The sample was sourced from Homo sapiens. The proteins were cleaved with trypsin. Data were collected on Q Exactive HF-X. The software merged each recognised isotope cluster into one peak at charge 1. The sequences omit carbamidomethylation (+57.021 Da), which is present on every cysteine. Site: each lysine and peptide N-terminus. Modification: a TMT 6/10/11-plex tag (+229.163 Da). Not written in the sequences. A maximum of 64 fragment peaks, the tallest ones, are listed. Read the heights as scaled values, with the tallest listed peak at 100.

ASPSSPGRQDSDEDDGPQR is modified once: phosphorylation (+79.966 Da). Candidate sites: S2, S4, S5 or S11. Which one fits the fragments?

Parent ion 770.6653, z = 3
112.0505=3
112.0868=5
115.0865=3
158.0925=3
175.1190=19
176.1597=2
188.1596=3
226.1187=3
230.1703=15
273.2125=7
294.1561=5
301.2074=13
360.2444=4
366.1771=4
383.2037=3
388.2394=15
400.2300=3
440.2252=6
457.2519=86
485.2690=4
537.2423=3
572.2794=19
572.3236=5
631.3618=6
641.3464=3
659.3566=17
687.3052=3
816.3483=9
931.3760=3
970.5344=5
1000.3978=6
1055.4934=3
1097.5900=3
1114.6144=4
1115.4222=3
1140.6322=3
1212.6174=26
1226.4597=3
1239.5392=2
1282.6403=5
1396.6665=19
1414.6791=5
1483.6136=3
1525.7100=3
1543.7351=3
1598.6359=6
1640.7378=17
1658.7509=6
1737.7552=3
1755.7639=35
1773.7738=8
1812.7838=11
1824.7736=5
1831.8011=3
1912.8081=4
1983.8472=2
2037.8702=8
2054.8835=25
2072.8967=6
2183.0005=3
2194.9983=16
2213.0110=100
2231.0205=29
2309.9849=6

site: S11 | peptide: ASPSSPGRQDS[Phospho]DEDDGPQR. Evidence: b8^2 at 485.2690, b5 at 659.3566 and b10 at 1212.6174. Fits S11. Does not fit S5. The ions b4 at 572.3236, b5 at 659.3566 and b10 at 1212.6174 fit S11 and not S4. Putting the modification on S11 matches b2 at 388.2394, b5 at 659.3566 and b10 at 1212.6174; putting it on S2 does not.

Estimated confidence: very strong
Matched peaks: {"112.0868": "imm(R-NH3)", "158.0925": "y1-NH3", "175.1190": "y1", "226.1187": "PQ internal", "230.1703": "tag ion", "273.2125": "a1", "301.2074": "b1", "360.2444": "a2", "383.2037": "y3-NH3", "388.2394": "b2", "400.2300": "y3", "440.2252": "y4-NH3", "457.2519": "y4", "485.2690": "b8^2", "572.2794": "y5", "572.3236": "b4", "631.3618": "a5", "641.3464": "b5-H2O", "659.3566": "b5", "687.3052": "y6", "816.3483": "y7", "931.3760": "y8", "1000.3978": "y9-H3PO4", "1097.5900": "b9", "1115.4222": "y10-H3PO4", "1212.6174": "b10", "1396.6665": "b12-H3PO4", "1525.7100": "b13-H3PO4", "1640.7378": "b14-H3PO4", "1755.7639": "b15-H3PO4", "1812.7838": "b16-H3PO4", "1824.7736": "y17-H3PO4", "2309.9849": "precursor"}